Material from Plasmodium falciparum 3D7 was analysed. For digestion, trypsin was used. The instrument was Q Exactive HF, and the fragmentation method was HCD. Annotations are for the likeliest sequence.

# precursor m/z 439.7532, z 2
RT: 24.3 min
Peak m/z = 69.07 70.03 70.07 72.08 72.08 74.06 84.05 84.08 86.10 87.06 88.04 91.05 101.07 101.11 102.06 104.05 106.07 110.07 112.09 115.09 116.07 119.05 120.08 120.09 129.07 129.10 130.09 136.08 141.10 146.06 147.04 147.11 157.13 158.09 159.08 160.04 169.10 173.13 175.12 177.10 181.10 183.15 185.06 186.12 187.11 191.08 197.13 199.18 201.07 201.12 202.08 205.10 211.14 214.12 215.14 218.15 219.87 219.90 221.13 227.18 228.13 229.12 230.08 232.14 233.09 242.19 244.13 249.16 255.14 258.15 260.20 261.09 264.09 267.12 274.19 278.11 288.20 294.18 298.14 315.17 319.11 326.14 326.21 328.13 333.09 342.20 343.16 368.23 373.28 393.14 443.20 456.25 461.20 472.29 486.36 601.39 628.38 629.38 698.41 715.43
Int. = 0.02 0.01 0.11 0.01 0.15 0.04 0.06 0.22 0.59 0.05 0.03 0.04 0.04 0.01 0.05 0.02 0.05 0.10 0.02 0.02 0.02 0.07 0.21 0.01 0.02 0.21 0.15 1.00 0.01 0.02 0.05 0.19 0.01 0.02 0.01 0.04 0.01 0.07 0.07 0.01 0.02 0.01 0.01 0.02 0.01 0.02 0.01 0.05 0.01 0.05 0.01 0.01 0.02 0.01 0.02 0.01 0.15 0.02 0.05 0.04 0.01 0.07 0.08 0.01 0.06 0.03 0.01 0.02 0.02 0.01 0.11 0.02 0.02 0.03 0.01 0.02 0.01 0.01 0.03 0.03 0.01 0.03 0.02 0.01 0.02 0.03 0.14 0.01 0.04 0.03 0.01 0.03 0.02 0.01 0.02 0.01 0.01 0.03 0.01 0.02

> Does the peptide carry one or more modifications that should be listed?
No.

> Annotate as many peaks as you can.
{"y1": 147.11, "y2": 260.20, "y3": 373.28, "y4": 486.36, "y5": 601.39, "y6": 715.43, "b2": 278.11, "b3": 393.14, "y1-H2O": 129.10, "y1-NH3": 130.09, "y2-H2O": 242.19, "y6-NH3": 698.41, "b2-NH3": 261.09, "internal DIL": 342.20, "internal NDI": 343.16, "internal NDIL": 456.25, "immonium K-NH3": 84.08, "immonium L/I": 86.10, "immonium N": 87.06, "immonium D": 88.04, "immonium K": 101.11, "immonium Y": 136.08}

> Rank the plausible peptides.
YNDILLK
Assignment confidence: secure

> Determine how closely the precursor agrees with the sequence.
A theoretical m/z of 439.7527 puts the error at +1.1 ppm.